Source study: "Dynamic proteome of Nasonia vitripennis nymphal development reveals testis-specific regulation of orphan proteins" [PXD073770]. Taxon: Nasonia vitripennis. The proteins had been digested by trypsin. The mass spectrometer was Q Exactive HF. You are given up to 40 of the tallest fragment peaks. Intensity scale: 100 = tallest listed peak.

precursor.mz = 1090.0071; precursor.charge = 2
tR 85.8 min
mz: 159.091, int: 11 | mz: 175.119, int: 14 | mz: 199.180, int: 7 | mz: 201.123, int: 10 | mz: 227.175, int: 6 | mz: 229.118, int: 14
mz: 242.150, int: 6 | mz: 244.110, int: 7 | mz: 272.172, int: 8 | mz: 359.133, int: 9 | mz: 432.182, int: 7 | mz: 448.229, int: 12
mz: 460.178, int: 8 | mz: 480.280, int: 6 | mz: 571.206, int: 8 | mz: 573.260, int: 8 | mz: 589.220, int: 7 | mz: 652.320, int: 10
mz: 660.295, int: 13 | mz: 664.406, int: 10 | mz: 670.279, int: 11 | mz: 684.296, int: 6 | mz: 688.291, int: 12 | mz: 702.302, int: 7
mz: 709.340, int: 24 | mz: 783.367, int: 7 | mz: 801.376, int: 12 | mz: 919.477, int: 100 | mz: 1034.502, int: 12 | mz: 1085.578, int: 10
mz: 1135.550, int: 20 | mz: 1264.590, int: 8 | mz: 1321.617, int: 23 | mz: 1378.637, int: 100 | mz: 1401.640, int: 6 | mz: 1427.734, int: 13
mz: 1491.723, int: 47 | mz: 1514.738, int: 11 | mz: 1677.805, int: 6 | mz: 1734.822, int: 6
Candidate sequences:
1. VETDGWLGGETDPLGGFSWR	0.99
Calculated monoisotopic mass: 2178.0018 Da
Mass error: -1.0 ppm
Explained intensity: 80%
Protein match: GB1/RHD3-type G domain-containing protein (100123659, A0A7M7QWV9)
Protein positions: 191-210
Taxon: Nasonia vitripennis
Fragment annotation:
175.119,y1
448.229,y3
652.320,y5
709.340,y6
919.477,y8
1034.502,y9
1135.550,y10
1264.590,y11
1321.617,y12
1378.637,y13
1491.723,y14
1677.805,y15
1734.822,y16
229.118,b2
688.291,b6
801.376,b7
670.279,b6-H2O
783.367,b7-H2O
201.123,a2
660.295,a6
244.110,GW internal
359.133,DGW internal
460.178,TDGW internal
159.091,imm(W)